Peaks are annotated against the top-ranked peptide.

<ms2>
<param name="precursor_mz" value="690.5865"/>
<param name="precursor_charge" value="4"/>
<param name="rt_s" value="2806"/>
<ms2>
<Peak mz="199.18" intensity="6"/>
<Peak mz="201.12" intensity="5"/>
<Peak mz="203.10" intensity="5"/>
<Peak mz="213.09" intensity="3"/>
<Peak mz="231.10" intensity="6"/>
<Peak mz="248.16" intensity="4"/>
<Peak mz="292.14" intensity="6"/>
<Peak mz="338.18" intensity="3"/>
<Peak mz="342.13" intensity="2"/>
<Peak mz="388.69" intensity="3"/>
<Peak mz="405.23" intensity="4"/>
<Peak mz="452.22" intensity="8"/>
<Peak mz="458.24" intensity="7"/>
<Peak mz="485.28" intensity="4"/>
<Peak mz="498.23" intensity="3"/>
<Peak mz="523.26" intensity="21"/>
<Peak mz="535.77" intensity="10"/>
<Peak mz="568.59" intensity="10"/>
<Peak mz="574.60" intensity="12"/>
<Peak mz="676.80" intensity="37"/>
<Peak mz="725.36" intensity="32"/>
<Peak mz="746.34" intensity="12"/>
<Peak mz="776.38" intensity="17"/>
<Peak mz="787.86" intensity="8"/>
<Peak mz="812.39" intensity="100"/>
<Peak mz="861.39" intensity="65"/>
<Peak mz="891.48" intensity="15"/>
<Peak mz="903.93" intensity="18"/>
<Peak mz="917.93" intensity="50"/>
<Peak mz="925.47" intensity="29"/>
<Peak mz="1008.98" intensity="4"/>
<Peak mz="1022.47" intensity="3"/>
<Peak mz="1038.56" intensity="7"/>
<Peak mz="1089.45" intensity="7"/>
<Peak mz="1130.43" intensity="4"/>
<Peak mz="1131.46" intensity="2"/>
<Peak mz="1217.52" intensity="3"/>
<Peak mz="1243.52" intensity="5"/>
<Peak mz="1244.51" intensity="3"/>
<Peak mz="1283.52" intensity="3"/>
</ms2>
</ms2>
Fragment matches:
| m/z | ion |
|---|---|
| 338.18 | y2 +YR |
| 452.22 | y3 +N |
| 523.26 | y4 +A |
| 725.36 | y6 +TT |
| 812.39 | y7 +S |
| 925.47 | y8 +I |
| 1038.56 | y9 +L |
| 535.77 | b9++ |
| 746.34 | b12++ +YEE |
| 861.39 | b14++ +TE |
| 574.60 | b14+++ |
| 917.93 | b15++ +L |
| 787.86 | b13-H2O++ |
| 1008.98 | b17-H2O++ |
| 201.12 | internal IS |
| 203.10 | internal TT |
| 213.09 | internal ET-H2O |
| 231.10 | internal ET |
Best candidate: ERRDGVNKDYEETELISTTANYR
Reliability: 90%
Mass error: +0.4 ppm | Share of listed intensity explained: 70% | Bond coverage: 9 of 22 | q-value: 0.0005 | From protein: Protein Red (Ik, Q9Z1M8) | Location: 105-127 | Taxon: Mus musculus | Measured neutral mass: 2758.317 Da | Residues the ladder does not order: E1-D9, Y10-E12, T13-E14, Y22-R23

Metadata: Source species: Mus musculus. Recorded for this sample: material: nuclear extract; extract: GFP-trap immunoprecipitate. Digestion protease: trypsin. Run on Q Exactive HF-X, fragmented with HCD.